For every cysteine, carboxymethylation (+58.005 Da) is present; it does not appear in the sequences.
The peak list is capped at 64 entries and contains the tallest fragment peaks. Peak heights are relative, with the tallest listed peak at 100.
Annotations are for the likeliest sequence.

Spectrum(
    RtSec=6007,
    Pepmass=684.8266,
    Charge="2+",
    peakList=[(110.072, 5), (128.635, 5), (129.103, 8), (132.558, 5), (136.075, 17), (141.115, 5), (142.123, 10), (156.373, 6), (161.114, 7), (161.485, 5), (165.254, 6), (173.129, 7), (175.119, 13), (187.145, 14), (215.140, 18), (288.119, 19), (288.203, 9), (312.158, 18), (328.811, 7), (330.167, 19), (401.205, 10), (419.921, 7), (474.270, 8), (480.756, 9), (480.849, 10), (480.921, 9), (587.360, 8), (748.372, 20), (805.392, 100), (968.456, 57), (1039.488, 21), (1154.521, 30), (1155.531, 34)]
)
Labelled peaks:
- y1, 175.119
- y2, 288.203
- y4, 474.270
- y5, 587.360
- y6, 748.372
- y7, 805.392
- y8, 968.456
- y9, 1039.488
- y10, 1154.521
- b2, 215.140
- b3, 330.167
- b4, 401.205
- b3-H2O, 312.158
- a2, 187.145
- internal TDA, 288.119
- Imm-Y, 136.075
- y10+i, 1155.531
Call: LTDAYGCLGELR
Conf.: confident
Modifications: only the fixed ones | Matched intensity: 79% | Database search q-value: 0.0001 | From protein: Synaptojanin-2 (SYNJ2, O15056) | Organism: Homo sapiens | Measured neutral mass: 1367.639 Da | Order not fixed by the main ion series: L1-T2, G9-E10

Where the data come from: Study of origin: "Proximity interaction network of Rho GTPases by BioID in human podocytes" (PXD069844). Species: Homo sapiens. Sample details: material: immortalized podocytes, streptavidin pulldown; treatment: BioID bait Rac1; genotype: nucleotide-free mutant. Protease used: trypsin. Spectra were acquired on Orbitrap Fusion.